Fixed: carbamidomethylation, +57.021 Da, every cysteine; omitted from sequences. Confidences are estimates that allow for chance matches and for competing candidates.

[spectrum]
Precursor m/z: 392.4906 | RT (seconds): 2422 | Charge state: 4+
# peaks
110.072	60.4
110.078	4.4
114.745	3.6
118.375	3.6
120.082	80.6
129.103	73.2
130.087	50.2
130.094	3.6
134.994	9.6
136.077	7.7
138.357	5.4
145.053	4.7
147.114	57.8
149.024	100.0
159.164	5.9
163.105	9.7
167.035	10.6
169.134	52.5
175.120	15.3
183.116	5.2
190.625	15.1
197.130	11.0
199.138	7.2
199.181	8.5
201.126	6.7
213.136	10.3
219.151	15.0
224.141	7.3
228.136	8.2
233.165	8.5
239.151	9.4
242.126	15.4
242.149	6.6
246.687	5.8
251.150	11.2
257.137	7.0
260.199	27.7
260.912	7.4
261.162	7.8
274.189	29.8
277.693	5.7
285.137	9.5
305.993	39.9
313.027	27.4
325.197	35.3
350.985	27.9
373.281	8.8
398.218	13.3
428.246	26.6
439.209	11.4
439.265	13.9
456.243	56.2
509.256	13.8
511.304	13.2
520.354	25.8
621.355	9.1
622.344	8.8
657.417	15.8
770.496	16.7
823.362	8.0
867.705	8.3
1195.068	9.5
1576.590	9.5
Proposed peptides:
1) KRGMPVQIHFLLK: almost certain, 99%
Calculated mass: 1565.9228 Da; Error: +6.7 ppm; Explained intensity: 48%; Bond coverage: 8 of 12
Fragment assignments: 147.114 (y1+ +K) | 260.199 (y2+ +L) | 373.281 (y3+ +L) | 520.354 (y4+ +F) | 657.417 (y5+ +H) | 770.496 (y6+ +I) | 428.246 (y11+++) | 114.745 (b3+++ +KRG) | 129.103 (y1-H2O+) | 130.087 (y1-NH3+) | 325.197 (b3-NH3+) | 163.105 (b3-NH3++) | 456.243 (b4-NH3+) | 228.136 (b4-H2O++) | 398.218 (internal IHF) | 511.304 (internal IHFL) | 110.072 (immonium H) | 120.082 (immonium F)

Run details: Sampled organism(s): Homo sapiens. For these spectra the fragmentation method was HCD.